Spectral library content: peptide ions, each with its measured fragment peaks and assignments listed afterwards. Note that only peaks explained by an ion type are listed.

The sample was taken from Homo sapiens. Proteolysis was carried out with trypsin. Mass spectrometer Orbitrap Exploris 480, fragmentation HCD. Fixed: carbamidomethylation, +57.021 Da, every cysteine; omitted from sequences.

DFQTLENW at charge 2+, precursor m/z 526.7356
- 120.08 | 0.42 imm. F,
- 159.09 | 0.61 imm. W,
- 205.10 | 0.38 y1,
- 235.11 | 1.00 a2,
- 263.10 | 0.26 b2,
- 302.11 | 0.24 y2-NH3,
- 319.14 | 0.21 y2,
- 391.16 | 0.17 b3,
- 474.20 | 0.28 b4-H2O,
- 492.20 | 0.23 b4,
- 587.28 | 0.14 b5-H2O,
- 605.29 | 0.05 b5,
- 645.29 | 0.09 y5-NH3
Confidence: 0.99